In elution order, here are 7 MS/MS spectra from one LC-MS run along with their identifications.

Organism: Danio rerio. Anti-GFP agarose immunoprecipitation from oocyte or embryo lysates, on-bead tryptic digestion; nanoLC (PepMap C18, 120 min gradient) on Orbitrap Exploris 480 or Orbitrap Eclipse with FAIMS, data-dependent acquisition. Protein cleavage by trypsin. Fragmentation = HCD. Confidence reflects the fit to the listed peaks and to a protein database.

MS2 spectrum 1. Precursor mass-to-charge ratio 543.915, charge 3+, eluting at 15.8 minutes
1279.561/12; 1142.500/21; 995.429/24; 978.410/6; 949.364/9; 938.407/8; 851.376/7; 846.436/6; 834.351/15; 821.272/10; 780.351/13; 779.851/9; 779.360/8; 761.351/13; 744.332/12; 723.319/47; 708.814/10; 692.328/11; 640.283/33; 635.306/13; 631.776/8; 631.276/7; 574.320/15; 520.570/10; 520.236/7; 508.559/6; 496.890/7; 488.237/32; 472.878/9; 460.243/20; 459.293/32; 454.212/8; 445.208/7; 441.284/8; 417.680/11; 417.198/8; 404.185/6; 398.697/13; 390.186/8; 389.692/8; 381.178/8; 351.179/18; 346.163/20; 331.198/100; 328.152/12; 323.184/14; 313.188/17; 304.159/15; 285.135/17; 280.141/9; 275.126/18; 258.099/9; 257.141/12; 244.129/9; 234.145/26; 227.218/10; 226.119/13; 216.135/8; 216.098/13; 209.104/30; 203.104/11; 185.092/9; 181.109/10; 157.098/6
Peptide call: AAAHHFGSQC[+45.9877]DKPSK, 0.90
Taxon: Danio rerio | Measured neutral mass: 1628.723 Da
Matched peaks: 157.098 -> y3-H2O²⁺, 181.109 -> internal AH-CO, 185.092 -> internal PS, 209.104 -> internal AH, 216.098 -> internal SQ, 216.135 -> y2-H2O, 234.145 -> y2, 244.129 -> internal DK, 257.141 -> internal HF-CO, 275.126 -> internal HH, 280.141 -> internal AAH, 285.135 -> internal HF, 313.188 -> y3-H2O, 323.184 -> a4, 331.198 -> y3, 346.163 -> internal AHH, 351.179 -> b4, 381.178 -> b8-H2O²⁺, 390.186 -> b8²⁺, 417.198 -> internal AAHH, 417.680 -> y7-NH3²⁺, 441.284 -> y4-H2O, 445.208 -> b9-H2O²⁺, 454.212 -> b9²⁺, 459.293 -> y4, 460.243 -> a5, 472.878 -> y12³⁺, 488.237 -> b5, 520.236 -> y14³⁺, 520.570 -> y14³⁺ iso1, 574.320 -> y5, 631.276 -> y11-H2O²⁺, 631.776 -> y11-NH3²⁺, 635.306 -> b6, 640.283 -> y11²⁺, 692.328 -> b7, 708.814 -> y12²⁺, 723.319 -> y6, 744.332 -> y13²⁺, 761.351 -> b8-H2O, 779.360 -> b8, 779.851 -> y14²⁺, 780.351 -> y14²⁺ iso1, 834.351 -> y7-NH3, 851.376 -> y7, 938.407 -> y8, 978.410 -> y9-NH3, 995.429 -> y9, 1142.500 -> y10, 1279.561 -> y11

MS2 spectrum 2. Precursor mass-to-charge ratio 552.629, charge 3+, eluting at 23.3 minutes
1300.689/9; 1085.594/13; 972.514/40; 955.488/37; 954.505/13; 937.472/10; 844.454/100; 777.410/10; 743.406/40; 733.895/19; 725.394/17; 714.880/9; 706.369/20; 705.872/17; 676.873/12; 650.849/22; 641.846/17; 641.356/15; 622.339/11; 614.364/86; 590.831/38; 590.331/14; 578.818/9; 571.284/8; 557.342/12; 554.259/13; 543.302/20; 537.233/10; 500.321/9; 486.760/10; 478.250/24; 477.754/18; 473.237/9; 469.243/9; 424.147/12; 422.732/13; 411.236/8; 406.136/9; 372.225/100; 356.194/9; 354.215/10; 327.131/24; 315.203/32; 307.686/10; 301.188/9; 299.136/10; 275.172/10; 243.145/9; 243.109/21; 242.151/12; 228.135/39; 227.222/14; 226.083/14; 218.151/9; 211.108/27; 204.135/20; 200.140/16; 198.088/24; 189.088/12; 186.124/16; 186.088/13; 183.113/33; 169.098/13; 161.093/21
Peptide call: LNQGSALQTEGGKPAGK, 0.99
Chemical formula: C69H118N22O25 | Monoisotopic mass: 1654.8638 Da | Bond coverage: 14 of 16 | Taxon: Danio rerio | Measured neutral mass: 1654.865 Da | Order not fixed by the main ion series: L1-N2, G16-K17
Matched peaks: 169.098 -> internal PA, 186.088 -> internal QG, 186.124 -> y2-H2O, 200.140 -> a2, 204.135 -> y2, 211.108 -> b2-NH3, 228.135 -> b2, 242.151 -> y5-NH3²⁺, 243.109 -> internal NQ, 243.145 -> internal GGK, 275.172 -> y3, 307.686 -> y7²⁺, 354.215 -> y4-H2O, 356.194 -> b3, 372.225 -> y4, 422.732 -> y9²⁺, 477.754 -> y10-H2O²⁺, 478.250 -> y10-NH3²⁺, 486.760 -> y10²⁺, 500.321 -> y5, 543.302 -> y11²⁺, 554.259 -> b6-NH3, 557.342 -> y6, 571.284 -> b6, 578.818 -> y12²⁺, 614.364 -> y7, 622.339 -> y13²⁺, 641.846 -> y14-H2O²⁺, 650.849 -> y14²⁺, 705.872 -> y15-H2O²⁺, 706.369 -> y15-NH3²⁺, 714.880 -> y15²⁺, 725.394 -> y8-H2O, 743.406 -> y8, 844.454 -> y9, 954.505 -> y10-H2O, 955.488 -> y10-NH3, 972.514 -> y10, 1085.594 -> y11, 1300.689 -> y14

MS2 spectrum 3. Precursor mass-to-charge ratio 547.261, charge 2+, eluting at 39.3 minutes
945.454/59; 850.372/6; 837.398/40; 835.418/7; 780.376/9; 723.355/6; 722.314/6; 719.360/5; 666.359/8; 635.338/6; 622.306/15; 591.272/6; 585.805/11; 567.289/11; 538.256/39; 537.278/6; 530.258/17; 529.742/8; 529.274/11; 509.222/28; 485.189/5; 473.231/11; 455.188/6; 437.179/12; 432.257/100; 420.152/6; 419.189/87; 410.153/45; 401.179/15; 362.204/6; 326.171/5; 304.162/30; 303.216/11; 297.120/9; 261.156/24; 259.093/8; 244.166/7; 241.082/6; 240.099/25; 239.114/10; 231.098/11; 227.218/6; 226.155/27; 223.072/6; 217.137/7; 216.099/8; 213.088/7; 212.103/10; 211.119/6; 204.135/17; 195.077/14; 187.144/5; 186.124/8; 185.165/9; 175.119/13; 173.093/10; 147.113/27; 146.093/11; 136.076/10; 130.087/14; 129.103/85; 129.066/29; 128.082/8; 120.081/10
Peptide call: QQGGTLVC[+45.9877]GGK, 0.90
Taxon: Danio rerio | Measured neutral mass: 1092.507 Da
Matched peaks: 129.103 -> y1-H2O, 130.087 -> y1-NH3, 147.113 -> y1, 186.124 -> y2-H2O, 204.135 -> y2, 216.099 -> internal GGT, 239.114 -> b2-H2O, 240.099 -> b2-NH3, 261.156 -> y3, 297.120 -> b3-NH3, 410.153 -> y4, 455.188 -> b5-NH3, 509.222 -> y5, 538.256 -> precursor-H2O²⁺, 567.289 -> b6-H2O, 622.306 -> y6, 666.359 -> b7-H2O, 723.355 -> y7, 780.376 -> y8, 837.398 -> y9

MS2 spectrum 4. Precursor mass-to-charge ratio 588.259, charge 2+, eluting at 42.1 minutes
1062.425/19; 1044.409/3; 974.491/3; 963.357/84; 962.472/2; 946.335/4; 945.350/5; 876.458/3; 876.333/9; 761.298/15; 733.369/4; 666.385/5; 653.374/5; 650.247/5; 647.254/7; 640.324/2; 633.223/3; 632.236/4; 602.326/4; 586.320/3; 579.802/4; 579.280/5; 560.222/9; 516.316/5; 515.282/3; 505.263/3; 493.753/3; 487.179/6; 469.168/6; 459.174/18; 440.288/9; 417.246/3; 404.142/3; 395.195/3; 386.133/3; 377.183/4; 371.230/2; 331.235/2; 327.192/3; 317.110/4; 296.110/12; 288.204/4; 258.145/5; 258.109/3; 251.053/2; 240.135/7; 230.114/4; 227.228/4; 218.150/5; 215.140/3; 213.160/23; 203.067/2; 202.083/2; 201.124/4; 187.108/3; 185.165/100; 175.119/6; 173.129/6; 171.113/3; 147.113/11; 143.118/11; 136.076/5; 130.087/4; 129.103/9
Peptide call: IVSDNSTYC[+45.9877]K, 0.90
Taxon: Danio rerio | Measured neutral mass: 1174.503 Da
Matched peaks: 129.103 -> y1-H2O, 130.087 -> y1-NH3, 136.076 -> immonium Y, 147.113 -> y1, 185.165 -> a2, 187.108 -> internal VS, 202.083 -> internal NS, 203.067 -> internal SD, 213.160 -> b2, 296.110 -> y2, 317.110 -> internal SDN, 404.142 -> internal SDNS, 459.174 -> y3, 560.222 -> y4, 647.254 -> y5, 761.298 -> y6, 876.333 -> y7, 945.350 -> y8-H2O, 946.335 -> y8-NH3, 963.357 -> y8, 1044.409 -> y9-H2O, 1062.425 -> y9

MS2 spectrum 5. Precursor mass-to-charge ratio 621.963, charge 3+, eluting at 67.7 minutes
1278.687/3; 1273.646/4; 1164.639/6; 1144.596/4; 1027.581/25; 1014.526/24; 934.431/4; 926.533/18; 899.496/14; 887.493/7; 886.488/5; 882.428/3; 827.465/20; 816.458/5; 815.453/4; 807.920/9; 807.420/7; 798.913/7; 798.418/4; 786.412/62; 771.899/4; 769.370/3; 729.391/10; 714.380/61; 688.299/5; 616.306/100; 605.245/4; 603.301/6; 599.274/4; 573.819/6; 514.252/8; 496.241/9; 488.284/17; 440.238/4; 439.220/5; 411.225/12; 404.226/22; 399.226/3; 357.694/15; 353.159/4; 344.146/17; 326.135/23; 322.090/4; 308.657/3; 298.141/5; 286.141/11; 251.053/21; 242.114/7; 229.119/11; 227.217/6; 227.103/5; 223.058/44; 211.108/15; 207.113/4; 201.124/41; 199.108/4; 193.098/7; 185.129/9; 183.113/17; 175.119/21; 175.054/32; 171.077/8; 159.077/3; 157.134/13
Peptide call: TC[+45.9877]AYTNHTVLPEALER, 0.90
Measured neutral mass: 1862.867 Da
Matched peaks: 175.119 -> y1, 223.058 -> a2, 251.053 -> b2, 298.141 -> internal PEA, 322.090 -> b3, 353.159 -> internal TNH, 357.694 -> y6²⁺, 411.225 -> internal LPEA, 488.284 -> y4, 573.819 -> y10-H2O²⁺, 714.380 -> y6, 771.899 -> y13²⁺, 798.418 -> y14-H2O²⁺, 798.913 -> y14-NH3²⁺, 807.420 -> y14²⁺, 807.920 -> y14²⁺ iso1, 827.465 -> y7, 926.533 -> y8, 1027.581 -> y9, 1164.639 -> y10, 1278.687 -> y11
Probable co-eluting peptide: LASAFTEEQAVLYHQR (3+), giving 185.129 -> b2, 440.238 -> y3, 603.301 -> y4, 815.453 -> y6, 886.488 -> y7

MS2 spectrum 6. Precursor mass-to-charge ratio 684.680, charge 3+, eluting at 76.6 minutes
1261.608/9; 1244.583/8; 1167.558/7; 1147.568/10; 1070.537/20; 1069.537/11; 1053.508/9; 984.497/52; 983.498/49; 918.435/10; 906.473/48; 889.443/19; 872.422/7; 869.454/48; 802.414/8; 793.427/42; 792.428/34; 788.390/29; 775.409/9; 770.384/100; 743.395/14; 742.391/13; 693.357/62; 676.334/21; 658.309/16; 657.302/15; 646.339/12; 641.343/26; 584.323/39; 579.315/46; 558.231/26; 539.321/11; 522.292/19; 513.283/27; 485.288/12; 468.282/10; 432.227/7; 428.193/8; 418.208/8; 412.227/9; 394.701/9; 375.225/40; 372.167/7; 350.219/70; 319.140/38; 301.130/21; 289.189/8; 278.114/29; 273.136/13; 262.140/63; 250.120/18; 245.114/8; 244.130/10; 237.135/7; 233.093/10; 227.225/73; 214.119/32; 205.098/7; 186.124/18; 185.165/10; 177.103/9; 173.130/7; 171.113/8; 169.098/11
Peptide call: LVHYAGEVNYNVNGFLDK, 0.99
Chemical formula: C94H138N24O28 | Monoisotopic mass: 2051.0112 Da | Bond coverage: 14 of 17 | Measured neutral mass: 2051.018 Da | Order not fixed by the main ion series: L1-H3, D17-K18
Matched peaks: 177.103 -> internal GF-CO, 185.165 -> a2, 186.124 -> internal VN-CO, 205.098 -> internal GF, 214.119 -> internal VN, 237.135 -> internal VH, 244.130 -> y2-H2O, 245.114 -> y2-NH3, 250.120 -> internal NY-CO, 262.140 -> y2, 273.136 -> internal HY-CO, 278.114 -> internal NY, 301.130 -> internal HY, 319.140 -> internal NGF, 350.219 -> b3, 372.167 -> internal HYA, 375.225 -> y3, 418.208 -> internal VNGF, 432.227 -> internal NGFL, 485.288 -> a4, 513.283 -> b4, 522.292 -> y4, 579.315 -> y5, 584.323 -> b5, 641.343 -> b6, 676.334 -> y6-NH3, 693.357 -> y6, 742.391 -> a7, 770.384 -> b7, 775.409 -> y7-NH3, 792.428 -> y7, 869.454 -> b8, 889.443 -> y8-NH3, 906.473 -> y8, 983.498 -> b9, 984.497 -> b9 iso1, 1069.537 -> y9

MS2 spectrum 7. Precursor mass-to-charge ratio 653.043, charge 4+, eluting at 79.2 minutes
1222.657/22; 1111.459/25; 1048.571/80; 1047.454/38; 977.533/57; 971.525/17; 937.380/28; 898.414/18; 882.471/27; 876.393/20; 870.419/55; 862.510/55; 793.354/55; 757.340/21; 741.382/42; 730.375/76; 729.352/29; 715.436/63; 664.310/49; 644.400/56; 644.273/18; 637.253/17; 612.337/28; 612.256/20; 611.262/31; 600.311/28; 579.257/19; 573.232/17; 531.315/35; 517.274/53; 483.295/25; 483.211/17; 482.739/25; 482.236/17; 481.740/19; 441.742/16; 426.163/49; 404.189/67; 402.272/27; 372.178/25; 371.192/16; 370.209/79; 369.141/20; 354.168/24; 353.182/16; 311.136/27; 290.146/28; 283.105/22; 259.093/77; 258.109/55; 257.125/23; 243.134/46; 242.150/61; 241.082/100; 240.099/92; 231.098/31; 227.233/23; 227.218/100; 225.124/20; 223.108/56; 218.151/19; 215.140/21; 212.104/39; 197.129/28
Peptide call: IQQLEEELEEEQGNM[Oxidation]EM[Oxidation]LNDR, 0.99
Chemical formula: C104H169N29O45S2 | Monoisotopic mass: 2608.1269 Da | Bond coverage: 12 of 20 | Taxon: Danio rerio | Measured neutral mass: 2608.143 Da | Order not fixed by the main ion series: I1-Q2, L8-Q12, G13-M15, D20-R21
Matched peaks: 225.124 -> b2-NH3, 242.150 -> b2, 290.146 -> y2, 353.182 -> b3-NH3, 354.168 -> internal LEE-H2O, 370.209 -> b3, 371.192 -> internal QLE, 372.178 -> internal LEE, 404.189 -> y3, 483.295 -> b4, 517.274 -> y4, 600.311 -> y5-CH4SO, 611.262 -> y10-H2O²⁺, 612.337 -> b5, 664.310 -> y5, 729.352 -> y6-CH4SO, 741.382 -> b6, 793.354 -> y6, 870.419 -> b7, 876.393 -> y7-CH4SO, 1047.454 -> y9-CH4SO, 1111.459 -> y9